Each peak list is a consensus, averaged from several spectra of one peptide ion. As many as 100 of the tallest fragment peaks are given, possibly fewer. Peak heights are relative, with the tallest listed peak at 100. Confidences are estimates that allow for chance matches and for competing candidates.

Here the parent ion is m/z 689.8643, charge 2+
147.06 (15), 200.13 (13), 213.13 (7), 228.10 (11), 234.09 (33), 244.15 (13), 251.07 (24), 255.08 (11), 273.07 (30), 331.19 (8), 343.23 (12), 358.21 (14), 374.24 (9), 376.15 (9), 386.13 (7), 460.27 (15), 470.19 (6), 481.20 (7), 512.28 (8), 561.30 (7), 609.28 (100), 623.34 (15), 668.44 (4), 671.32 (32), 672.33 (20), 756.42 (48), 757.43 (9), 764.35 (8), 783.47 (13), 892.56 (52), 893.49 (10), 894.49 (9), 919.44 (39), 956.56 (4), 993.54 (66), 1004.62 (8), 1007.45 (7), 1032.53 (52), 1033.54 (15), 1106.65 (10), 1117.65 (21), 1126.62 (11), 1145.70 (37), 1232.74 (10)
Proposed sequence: ASNLTAVIPDYSK (confidence 99%)
PTMs: none
Calculated monoisotopic mass: 1377.7140 Da
Bonds covered: 7 of 12
From protein: Intermembrane phospholipid transporter YhdP (yhdP, P46474)
Residues: 607-619
Identified fragments:
147.06 y1
234.09 y2
512.28 y4
609.28 y5
892.56 y8
993.54 y9
1106.65 y10
273.07 b3
386.13 b4
1145.70 b11
1232.74 b12
255.08 b3-H2O
470.19 b5-NH3
358.21 a4
893.49 y8 M+1

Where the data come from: Organism: Escherichia coli. Method used for fragmentation: HCD. MS2 resolution: low (0.5 m/z tolerance).